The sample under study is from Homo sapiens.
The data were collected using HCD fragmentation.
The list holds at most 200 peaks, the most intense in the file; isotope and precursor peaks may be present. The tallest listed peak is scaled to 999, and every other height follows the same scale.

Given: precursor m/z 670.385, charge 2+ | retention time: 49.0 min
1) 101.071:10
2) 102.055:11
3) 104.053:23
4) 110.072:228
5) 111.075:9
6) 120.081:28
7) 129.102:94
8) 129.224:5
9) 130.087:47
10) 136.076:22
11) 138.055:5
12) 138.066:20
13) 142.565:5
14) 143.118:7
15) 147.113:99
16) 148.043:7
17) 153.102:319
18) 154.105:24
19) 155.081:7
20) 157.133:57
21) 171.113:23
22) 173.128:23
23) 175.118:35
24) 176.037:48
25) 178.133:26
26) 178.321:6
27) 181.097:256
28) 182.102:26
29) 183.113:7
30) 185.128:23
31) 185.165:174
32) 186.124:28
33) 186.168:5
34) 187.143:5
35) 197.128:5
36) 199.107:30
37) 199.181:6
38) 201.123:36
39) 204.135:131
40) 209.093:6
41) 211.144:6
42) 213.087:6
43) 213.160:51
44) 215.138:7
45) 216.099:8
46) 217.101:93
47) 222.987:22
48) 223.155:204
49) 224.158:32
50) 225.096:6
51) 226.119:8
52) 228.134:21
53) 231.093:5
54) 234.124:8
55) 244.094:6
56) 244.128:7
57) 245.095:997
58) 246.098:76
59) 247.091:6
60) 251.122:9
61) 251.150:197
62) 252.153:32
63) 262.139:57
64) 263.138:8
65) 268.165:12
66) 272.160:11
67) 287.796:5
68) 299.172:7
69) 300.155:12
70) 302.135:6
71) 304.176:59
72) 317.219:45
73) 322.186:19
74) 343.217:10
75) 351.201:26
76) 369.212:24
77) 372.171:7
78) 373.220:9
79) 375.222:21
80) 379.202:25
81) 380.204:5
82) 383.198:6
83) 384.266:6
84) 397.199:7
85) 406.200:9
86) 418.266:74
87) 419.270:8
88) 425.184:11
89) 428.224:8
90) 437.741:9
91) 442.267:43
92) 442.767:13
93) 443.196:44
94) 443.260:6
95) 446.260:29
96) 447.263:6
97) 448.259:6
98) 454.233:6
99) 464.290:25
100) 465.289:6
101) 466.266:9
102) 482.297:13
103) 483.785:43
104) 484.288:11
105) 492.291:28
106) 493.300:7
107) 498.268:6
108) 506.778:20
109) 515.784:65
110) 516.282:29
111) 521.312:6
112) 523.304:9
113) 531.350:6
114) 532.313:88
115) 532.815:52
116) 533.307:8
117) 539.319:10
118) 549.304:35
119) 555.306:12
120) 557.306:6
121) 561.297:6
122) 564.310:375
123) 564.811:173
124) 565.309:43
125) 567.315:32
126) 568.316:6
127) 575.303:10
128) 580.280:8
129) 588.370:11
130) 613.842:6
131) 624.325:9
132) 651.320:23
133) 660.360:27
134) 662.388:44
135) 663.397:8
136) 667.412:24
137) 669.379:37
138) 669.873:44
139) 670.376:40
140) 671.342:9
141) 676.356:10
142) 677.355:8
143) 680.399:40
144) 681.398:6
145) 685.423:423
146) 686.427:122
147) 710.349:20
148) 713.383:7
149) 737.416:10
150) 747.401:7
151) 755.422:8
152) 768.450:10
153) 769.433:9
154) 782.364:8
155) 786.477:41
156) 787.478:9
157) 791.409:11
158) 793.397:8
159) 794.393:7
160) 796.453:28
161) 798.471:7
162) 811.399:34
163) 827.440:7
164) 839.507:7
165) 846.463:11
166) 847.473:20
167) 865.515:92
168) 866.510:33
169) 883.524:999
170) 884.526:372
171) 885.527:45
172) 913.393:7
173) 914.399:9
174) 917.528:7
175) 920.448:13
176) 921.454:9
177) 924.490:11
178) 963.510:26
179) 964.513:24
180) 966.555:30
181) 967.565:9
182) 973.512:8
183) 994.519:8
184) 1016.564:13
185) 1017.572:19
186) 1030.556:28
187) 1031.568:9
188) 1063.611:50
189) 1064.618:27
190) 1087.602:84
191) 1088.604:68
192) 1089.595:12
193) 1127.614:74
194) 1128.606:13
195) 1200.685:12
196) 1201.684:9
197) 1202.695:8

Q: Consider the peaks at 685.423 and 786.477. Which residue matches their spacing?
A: Observed difference: 101.054. Matching residue: threonine (T). Residue mass: 101.048.

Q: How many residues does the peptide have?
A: It contains 13 residues.

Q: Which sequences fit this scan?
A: LVPM(+15.99)PTPGLTLGK
Match probability: 99%

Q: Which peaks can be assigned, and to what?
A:
883.524,y9
245.095,internal PM(+15.99)
685.423,y7
564.310,y11^2
884.526,y9 M+1
181.097,internal PT-H2O
185.165,a2
564.811,y11^2 M+1
204.135,y2
686.427,y7 M+1
147.113,y1
129.102,y1-H2O
217.101,internal PM(+15.99)-CO
865.515,y9-H2O
532.313,y11-CH4SO^2
246.098,internal PM(+15.99) M+1
1127.614,y11
418.266,y4
515.784,y10^2
532.815,y11-CH4SO^2 M+1
213.160,b2
1063.611,y11-CH4SO
130.087,y1-NH3
885.527,y9 M+2
317.219,y3
443.196,internal PM(+15.99)PT
442.267,y9^2
565.309,y11^2 M+2
483.785,y10-CH4SO^2
786.477,y8
567.315,internal PTPGLT
966.555,y10-CH4SO
199.107,internal PT
516.282,y10^2 M+1
1030.556,y10
186.124,y2-H2O
1064.618,y11-CH4SO M+1
182.102,internal PT-H2O M+1
667.412,y7-H2O
369.212,internal TPGL
104.053,Imm-M
171.113,internal GL
506.778,y10-H2O^2
442.767,y9^2 M+1
482.297,internal PGLTL
268.165,internal PGL
555.306,y11-H2O^2
484.288,y10-CH4SO^2 M+1
588.370,y6
272.160,internal GLT
791.409,b8-H2O
343.217,y7^2
539.319,internal PGLTLG
787.478,y8 M+1
466.266,internal PTPGL
1031.568,y10 M+1
967.565,y10-CH4SO M+1
419.270,y4 M+1
215.138,internal LT
143.118,internal GL-CO
155.081,internal PG
531.350,y5
613.842,y12^2
568.316,internal PTPGLT M+1
187.143,internal LT-CO
186.168,a2 M+1
197.128,internal VP

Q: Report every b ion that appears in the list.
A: b2.